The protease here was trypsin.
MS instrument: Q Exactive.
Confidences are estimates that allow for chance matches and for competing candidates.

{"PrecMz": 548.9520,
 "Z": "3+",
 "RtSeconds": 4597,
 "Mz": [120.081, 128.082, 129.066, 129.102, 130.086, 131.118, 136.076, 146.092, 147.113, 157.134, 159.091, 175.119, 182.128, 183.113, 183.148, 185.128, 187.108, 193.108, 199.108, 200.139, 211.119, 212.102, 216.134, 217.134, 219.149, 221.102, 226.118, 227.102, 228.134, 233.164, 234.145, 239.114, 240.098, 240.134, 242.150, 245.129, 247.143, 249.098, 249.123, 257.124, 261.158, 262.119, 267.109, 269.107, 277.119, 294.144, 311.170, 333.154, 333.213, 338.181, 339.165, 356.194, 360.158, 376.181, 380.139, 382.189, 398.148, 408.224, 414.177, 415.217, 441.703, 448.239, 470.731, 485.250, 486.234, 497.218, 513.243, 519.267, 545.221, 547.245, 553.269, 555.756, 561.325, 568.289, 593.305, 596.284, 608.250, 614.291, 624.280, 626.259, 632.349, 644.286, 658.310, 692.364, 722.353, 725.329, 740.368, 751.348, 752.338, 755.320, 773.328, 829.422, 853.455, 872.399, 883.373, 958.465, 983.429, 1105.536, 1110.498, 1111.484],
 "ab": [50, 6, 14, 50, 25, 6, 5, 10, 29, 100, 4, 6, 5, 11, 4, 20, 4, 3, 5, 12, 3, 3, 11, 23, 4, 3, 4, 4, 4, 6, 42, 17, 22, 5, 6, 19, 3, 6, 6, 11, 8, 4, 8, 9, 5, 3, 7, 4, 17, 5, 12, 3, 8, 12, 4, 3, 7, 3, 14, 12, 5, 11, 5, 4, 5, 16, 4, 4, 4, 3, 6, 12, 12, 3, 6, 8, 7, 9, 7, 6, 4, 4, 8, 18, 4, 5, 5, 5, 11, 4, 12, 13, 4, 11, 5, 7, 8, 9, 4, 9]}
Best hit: ALQQVFEHMLDVSK
Est. probability: 0.99
Monoisotopic mass: 1643.8341 Da
Cleavages seen: 10 of 13
Observed mass: 1643.834 Da
Labelled peaks: {"120.081": "F immonium", "129.102": "y1-H2O", "130.086": "y1-NH3", "147.113": "y1", "157.134": "a2", "185.128": "b2", "216.134": "y2-H2O", "234.145": "y2", "333.213": "y3", "356.194": "QQV internal", "360.158": "MLD internal", "380.139": "EHM-H2O internal", "382.189": "HML internal", "398.148": "EHM internal", "414.177": "FEH internal", "415.217": "y7²⁺", "448.239": "y4", "470.731": "y8-H2O²⁺", "497.218": "HMLD internal", "513.243": "VFEH internal", "545.221": "FEHM internal", "553.269": "y9²⁺", "561.325": "y5", "692.364": "y6", "722.353": "y12-NH3²⁺", "829.422": "y7", "958.465": "y8", "1105.536": "y9"}